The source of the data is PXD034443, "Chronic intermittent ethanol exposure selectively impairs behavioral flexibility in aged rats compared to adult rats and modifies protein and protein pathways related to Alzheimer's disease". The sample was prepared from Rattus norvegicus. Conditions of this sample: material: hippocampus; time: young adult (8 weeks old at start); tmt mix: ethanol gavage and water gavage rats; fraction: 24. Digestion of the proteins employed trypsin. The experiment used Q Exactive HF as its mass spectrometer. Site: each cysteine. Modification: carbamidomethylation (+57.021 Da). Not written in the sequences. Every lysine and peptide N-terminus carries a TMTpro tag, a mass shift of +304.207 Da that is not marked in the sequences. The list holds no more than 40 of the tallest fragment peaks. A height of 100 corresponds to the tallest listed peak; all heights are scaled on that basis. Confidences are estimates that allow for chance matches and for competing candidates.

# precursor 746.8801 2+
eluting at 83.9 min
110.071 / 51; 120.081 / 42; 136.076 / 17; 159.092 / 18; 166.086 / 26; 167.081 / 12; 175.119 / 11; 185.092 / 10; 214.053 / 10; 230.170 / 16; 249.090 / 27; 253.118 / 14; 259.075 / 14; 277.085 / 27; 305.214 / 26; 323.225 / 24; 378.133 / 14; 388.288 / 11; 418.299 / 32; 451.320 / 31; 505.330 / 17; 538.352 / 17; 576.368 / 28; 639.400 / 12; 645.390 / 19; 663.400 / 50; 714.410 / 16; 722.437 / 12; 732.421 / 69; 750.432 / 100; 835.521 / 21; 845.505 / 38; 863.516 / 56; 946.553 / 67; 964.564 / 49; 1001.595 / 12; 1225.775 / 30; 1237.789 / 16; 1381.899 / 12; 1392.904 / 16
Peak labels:
750.432	b5
732.421	b5-H2O
946.553	b7-H2O
863.516	b6
663.400	b4
964.564	b7
120.081	imm. F
845.505	b6-H2O
418.299	b1
576.368	b3
249.090	internal TM(+15.99)
277.085	internal M(+15.99)E
305.214	intact tag
166.086	y1
835.521	a6
645.390	b4-H2O
505.330	b2
378.133	internal TM(+15.99)E
253.118	y2
259.075	internal M(+15.99)E-H2O
722.437	a5
Interpretation: LSASSLTM(+15.99)ESF, probability 99%
PTMs: oxidation on M8
Precursor mass error: +0.3 ppm
Bonds covered: 9 of 10
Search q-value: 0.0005
Precursor neutral mass: 1491.746 Da